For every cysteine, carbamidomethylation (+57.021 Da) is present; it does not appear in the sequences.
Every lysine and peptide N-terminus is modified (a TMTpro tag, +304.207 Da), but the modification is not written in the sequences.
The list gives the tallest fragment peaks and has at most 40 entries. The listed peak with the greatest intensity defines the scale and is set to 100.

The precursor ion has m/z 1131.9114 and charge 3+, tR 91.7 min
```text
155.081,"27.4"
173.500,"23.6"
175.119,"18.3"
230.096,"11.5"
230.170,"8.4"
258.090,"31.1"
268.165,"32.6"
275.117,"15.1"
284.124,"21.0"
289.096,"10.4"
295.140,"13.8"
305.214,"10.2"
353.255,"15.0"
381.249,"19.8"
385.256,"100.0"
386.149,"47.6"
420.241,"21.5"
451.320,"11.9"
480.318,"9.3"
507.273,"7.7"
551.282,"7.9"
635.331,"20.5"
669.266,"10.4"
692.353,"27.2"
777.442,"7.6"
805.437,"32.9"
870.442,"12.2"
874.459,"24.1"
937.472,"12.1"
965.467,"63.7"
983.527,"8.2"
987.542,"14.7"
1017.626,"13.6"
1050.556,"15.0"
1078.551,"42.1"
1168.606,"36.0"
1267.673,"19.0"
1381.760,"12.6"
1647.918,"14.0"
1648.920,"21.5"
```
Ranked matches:
1) DSQGLCIPCQPGEPGLLVGQINQQDPLR	99%
Modified residues: only the fixed ones; Monoisotopic mass: 3392.7141 Da; Precursor error: -0.5 ppm; Matched intensity: 82%; Bond coverage: 14 of 27; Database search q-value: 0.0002; Species: Rattus norvegicus; Observed mass: 3392.712 Da
Marked peaks: y1 175.119, y3 385.256, y7 870.442, y8 983.527, y10 1168.606, y11 1267.673, y15 1647.918, b1 420.241, b2 507.273, b3 635.331, b4 692.353, b5 805.437, b6 965.467, b7 1078.551, a5 777.442, a6 937.472, a7 1050.556, internal-PG 155.081, internal-PC-CO 230.096, internal-PC 258.090, internal-PGL 268.165, internal-PGE 284.124, internal-CQ 289.096, internal-PGLL 381.249, internal-PCQ 386.149, internal-PGLLV 480.318, internal-PGEPGL 551.282, internal-PCQPGE 669.266, tag ion 305.214, y15 iso1 1648.920

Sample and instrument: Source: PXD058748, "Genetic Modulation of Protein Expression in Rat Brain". In terms of species, the sample is from Rattus norvegicus. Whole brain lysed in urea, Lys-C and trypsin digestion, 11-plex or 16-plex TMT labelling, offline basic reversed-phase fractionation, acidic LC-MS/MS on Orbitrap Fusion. Sample conditions: material: whole brain. Proteolysis: trypsin. MS instrument: Orbitrap Fusion | fragmentation: HCD.